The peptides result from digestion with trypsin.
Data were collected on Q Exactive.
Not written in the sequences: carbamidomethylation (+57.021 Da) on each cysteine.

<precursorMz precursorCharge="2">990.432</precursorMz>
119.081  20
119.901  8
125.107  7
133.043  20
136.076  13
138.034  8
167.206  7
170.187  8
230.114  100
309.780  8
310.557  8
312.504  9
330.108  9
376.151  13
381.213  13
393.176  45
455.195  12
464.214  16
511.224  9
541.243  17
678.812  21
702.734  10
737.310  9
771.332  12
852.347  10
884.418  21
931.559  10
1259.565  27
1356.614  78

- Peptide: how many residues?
  Peptide length = 16 residues.

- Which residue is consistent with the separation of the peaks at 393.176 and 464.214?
  Measured gap 71.038 versus residue mass 71.037: a match to alanine (A).

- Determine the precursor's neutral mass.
  1978.849 Da, which is the difference m/z − 1.00728 multiplied by 2.

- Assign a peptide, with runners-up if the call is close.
  TQYACPPYDLTECSFK
P(correct): 0.99

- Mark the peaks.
  133.043 -> imm. C(cam), 136.076 -> imm. Y, 230.114 -> b2, 376.151 -> b3-NH3, 381.213 -> y3, 393.176 -> b3, 464.214 -> b4, 541.243 -> y4, 678.812 -> y11++, 771.332 -> y6, 884.418 -> y7, 1259.565 -> y10, 1356.614 -> y11

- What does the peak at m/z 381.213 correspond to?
  m/z 381.213: y3, the last 3 residues (SFK), charge 1+.

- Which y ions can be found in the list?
  y3, y4, y6, y7, y10 and y11.